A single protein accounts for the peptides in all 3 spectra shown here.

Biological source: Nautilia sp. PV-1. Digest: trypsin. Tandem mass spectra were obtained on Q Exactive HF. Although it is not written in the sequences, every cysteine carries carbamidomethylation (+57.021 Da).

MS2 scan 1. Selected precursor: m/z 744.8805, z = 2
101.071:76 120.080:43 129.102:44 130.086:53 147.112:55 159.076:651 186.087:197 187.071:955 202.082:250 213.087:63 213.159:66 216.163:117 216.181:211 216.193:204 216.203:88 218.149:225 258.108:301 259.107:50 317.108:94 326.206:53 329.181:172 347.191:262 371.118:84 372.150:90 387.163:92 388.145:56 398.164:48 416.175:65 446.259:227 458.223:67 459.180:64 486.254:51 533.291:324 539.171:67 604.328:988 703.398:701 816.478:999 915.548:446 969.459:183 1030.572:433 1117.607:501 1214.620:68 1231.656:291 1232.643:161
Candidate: DAANSDVLVASVEAK (99%)
Assigned peaks:
ion	m/z
y1-18	129.102
y1-17	130.086
y1	147.112
a2	159.076
int(AN)	186.087
b2	187.071
int(NS)	202.082
int(VL)	213.159
y2	218.149
b3	258.108
int(NSD)	317.108
y3-18	329.181
y3	347.191
b4	372.150
int(ANSD)	388.145
int(NSDV)	416.175
y4	446.259
b5	459.180
y5	533.291
y6	604.328
y7	703.398
y8	816.478
y9	915.548
y10	1030.572
y11	1117.607
y12-17	1214.620
y12	1231.656

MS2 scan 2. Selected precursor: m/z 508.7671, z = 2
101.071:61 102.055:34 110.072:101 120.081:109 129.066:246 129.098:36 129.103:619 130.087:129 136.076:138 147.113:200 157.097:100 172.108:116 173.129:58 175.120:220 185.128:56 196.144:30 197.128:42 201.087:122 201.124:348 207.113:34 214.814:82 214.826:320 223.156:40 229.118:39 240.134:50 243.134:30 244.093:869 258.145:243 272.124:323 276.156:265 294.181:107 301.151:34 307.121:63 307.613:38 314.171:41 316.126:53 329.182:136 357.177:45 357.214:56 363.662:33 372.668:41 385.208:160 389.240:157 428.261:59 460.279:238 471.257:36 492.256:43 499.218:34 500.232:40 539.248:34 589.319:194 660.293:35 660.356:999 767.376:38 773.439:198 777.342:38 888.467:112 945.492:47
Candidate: AGDIAEAIEK (99%)
Assigned peaks:
ion	m/z
a2	101.071
Imm-E	102.055
b2	129.066
y1-18	129.103
y1-17	130.087
y1	147.113
int(IA)	185.128
int(AE)	201.087
int(DI-28)	201.124
int(DI)	229.118
int(IE)	243.134
b3	244.093
y2-18	258.145
int(AEA)	272.124
y2	276.156
int(IAE)	314.171
a4	329.182
b4	357.177
int(IAEA)	385.208
y3	389.240
y4	460.279
b6-18	539.248
y5	589.319
y6	660.356
y7	773.439
y8	888.467
y9	945.492

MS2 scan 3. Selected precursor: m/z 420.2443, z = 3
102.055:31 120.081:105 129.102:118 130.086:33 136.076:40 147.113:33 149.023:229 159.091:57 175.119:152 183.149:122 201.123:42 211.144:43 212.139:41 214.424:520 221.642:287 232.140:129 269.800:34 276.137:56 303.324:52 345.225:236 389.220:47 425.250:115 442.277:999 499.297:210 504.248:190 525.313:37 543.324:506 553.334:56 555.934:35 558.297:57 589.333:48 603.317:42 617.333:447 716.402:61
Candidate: M(+15.99)KLDIVTPLGR (99%)
Assigned peaks:
ion	m/z
y1	175.119
int(PL-28)	183.149
int(VT)	201.123
int(PL)	211.144
b2-64	212.139
y4^2	221.642
y2	232.140
b2	276.137
y3	345.225
b3	389.220
y4-17	425.250
y4	442.277
b4	504.248
y5-18	525.313
y5	543.324
b5-64	553.334
a5	589.333
b5	617.333
b6	716.402

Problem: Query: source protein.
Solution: ATP synthase epsilon chain (atpC, B9L7Y8, Nautilia profundicola).

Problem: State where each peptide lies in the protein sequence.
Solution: MKLDIVTPLGR (1-11), AGDIAEAIEK (88-97), DAANSDVLVASVEAK (104-118).

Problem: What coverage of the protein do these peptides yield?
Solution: Sequence coverage: 36/126 residues, 29%.